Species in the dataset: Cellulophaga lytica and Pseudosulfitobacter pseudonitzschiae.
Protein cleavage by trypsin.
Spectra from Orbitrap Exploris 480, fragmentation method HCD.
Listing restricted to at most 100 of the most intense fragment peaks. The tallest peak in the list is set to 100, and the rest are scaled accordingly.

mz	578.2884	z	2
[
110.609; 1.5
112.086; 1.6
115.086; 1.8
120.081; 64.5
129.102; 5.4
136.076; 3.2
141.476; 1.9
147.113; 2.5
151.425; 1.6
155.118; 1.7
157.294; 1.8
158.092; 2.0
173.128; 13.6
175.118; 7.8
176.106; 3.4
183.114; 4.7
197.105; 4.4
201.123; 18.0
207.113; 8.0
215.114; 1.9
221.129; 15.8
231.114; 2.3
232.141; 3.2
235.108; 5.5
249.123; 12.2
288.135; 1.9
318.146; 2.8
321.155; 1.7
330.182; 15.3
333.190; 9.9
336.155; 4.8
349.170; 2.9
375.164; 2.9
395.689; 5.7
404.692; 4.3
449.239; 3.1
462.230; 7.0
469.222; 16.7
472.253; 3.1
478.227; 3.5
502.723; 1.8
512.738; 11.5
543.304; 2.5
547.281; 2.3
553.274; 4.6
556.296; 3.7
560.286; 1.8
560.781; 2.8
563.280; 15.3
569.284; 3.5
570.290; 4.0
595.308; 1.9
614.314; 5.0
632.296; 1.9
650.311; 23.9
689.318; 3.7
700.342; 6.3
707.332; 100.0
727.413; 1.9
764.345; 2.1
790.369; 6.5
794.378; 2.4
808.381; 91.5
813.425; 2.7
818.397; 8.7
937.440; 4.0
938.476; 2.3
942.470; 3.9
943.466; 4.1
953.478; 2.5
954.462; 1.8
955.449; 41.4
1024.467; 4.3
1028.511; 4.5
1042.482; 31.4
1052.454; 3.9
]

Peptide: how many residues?
It has 11 residues.

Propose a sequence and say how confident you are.
LSFTGSTETGR
Estimated probability: 99%

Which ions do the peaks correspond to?
112.086 immonium R-NH3
120.081 immonium F
158.092 y1-NH3
173.128 a2
175.118 y1
183.114 b2-H2O
201.123 b2
207.113 int SF-CO
215.114 y2-NH3
221.129 int FT-CO
231.114 int FT-H2O
232.141 y2
235.108 int SF
249.123 int FT
318.146 int SFT-H2O
330.182 b3-H2O
333.190 y3
336.155 int SFT
395.689 y8-H2O++
404.692 y8++
449.239 b4
462.230 y4
469.222 y9-H2O++
478.227 y9++
512.738 y10-H2O++
563.280 y5
569.284 parent-H2O++
632.296 y6-H2O
650.311 y6
689.318 y7-H2O
707.332 y7
790.369 y8-H2O
808.381 y8
937.440 y9-H2O
955.449 y9
1024.467 y10-H2O
1042.482 y10
Probable co-eluting peptide: GRELFTNYR [z=2] - y4 553.274, y5 700.342, y6 813.425, y7 942.470